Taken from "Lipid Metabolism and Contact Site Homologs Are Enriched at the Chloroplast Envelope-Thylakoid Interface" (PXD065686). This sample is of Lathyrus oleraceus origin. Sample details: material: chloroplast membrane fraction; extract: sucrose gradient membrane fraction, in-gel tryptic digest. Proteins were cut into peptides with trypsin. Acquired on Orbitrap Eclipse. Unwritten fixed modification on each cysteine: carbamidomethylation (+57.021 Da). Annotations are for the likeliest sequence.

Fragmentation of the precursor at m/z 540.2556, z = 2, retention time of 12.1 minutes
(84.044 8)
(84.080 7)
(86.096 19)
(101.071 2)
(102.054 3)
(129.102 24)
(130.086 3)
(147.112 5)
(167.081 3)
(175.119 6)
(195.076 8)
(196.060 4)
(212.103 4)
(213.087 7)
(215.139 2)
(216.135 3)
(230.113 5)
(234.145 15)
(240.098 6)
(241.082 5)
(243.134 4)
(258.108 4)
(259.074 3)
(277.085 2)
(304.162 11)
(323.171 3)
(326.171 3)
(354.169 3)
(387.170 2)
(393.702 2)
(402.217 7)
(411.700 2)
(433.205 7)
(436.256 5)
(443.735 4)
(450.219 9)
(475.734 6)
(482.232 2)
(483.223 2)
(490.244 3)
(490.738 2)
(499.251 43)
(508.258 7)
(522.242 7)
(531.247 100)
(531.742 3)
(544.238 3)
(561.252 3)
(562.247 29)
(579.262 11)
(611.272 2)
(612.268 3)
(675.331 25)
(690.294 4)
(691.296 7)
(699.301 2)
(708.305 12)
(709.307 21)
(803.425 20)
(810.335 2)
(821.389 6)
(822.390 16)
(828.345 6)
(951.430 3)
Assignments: 175.119: y1+ +R; 304.162: y2+ +E; 433.205: y3+ +E; 562.247: y4+ +E; 675.331: y5+ +I; 803.425: y6+ +K; 402.217: y6++; 475.734: y7++ +M[+15.9949]; 277.085: b2+ +EM[+15.9949]; 544.238: y4-H2O+; 393.702: y6-NH3++; 443.735: y7-CH4SO++; 213.087: b2-CH4SO+; 259.074: b2-H2O+; 387.170: b3-H2O+; 102.054: a1+; 508.258: precursor-CH4SO++; 531.247: precursor-H2O++; 531.742: precursor-NH3++; 215.139: int. IE-CO; 243.134: int. IE; 84.044: immonium E-H2O; 84.080: immonium K-NH3; 86.096: immonium L/I
Top candidate: EM[+15.9949]KIEEER (near certain, 99%)
Mods: oxidation on M2; Calculated mass: 1078.4965 Da; Mass error: +0.2 ppm; Intensity explained: 51%; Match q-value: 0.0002; Protein: Large ribosomal subunit protein bL9c (RPL9, P11894); Position in protein: 92-99; Organism: Pisum sativum; Precursor neutral mass: 1078.497 Da